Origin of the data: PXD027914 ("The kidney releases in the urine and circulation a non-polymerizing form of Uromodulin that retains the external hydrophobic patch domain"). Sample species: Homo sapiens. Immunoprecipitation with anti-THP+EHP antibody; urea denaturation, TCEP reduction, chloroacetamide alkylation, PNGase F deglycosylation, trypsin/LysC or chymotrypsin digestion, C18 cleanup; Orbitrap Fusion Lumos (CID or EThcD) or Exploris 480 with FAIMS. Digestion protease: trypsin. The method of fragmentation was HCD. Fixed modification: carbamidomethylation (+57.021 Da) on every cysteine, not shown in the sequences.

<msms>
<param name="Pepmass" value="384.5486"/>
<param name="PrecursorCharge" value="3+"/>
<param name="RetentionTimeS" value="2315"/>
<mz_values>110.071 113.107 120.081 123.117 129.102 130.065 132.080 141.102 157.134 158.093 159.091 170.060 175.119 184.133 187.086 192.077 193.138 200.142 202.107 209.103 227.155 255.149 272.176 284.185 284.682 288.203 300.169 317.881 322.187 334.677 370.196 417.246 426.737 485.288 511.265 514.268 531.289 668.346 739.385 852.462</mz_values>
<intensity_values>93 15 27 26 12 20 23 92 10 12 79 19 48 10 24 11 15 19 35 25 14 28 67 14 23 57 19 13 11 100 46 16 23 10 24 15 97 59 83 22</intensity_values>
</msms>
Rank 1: LWLAHNEIR, probability 99%
Chemical formula: C53H82N16O13 | Theoretical neutral mass: 1150.6247 Da | Error: -0.7 ppm | Explained intensity: 65% | Cleavages seen: 7 of 8 | Organism: Homo sapiens | Observed mass: 1150.624 Da | Order taken from the database: L1-W2
Annotated peaks:
- 175.119: y1
- 288.203: y2
- 417.246: y3
- 531.289: y4
- 668.346: y5
- 334.677: y5++
- 739.385: y6
- 370.196: y6++
- 852.462: y7
- 426.737: y7++
- 300.169: b2
- 158.093: y1-NH3
- 511.265: y8-NH3++
- 272.176: a2
- 209.103: AH internal
- 322.187: LAH internal
- 110.071: H immonium
- 159.091: W immonium